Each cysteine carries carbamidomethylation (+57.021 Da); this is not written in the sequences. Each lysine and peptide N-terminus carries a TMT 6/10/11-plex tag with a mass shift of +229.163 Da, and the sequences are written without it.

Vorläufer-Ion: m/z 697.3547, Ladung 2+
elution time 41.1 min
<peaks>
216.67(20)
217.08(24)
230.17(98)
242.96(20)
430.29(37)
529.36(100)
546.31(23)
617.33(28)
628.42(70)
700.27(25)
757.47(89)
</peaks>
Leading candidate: TVVVEMGDVES
Conf.: 85%
Calculated monoisotopic mass: 1392.7009 Da
Explained intensity: 78%
Backbone bonds with an ion: 4 of 10
Observed mass: 1392.695 Da
Specificity: one end was not made by the enzyme
Ions assigned:
<peaks>
216.67(20) ?
217.08(24) y2-H2O
230.17(98) tag ion
242.96(20) ?
430.29(37) b2
529.36(100) b3
546.31(23) ?
617.33(28) ?
628.42(70) b4
700.27(25) ?
757.47(89) b5
</peaks>

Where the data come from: Sample species: Danio rerio. Recorded for this sample: material: liver; time: 21 days exposure. Cleaved with trypsin. Spectra from Q Exactive.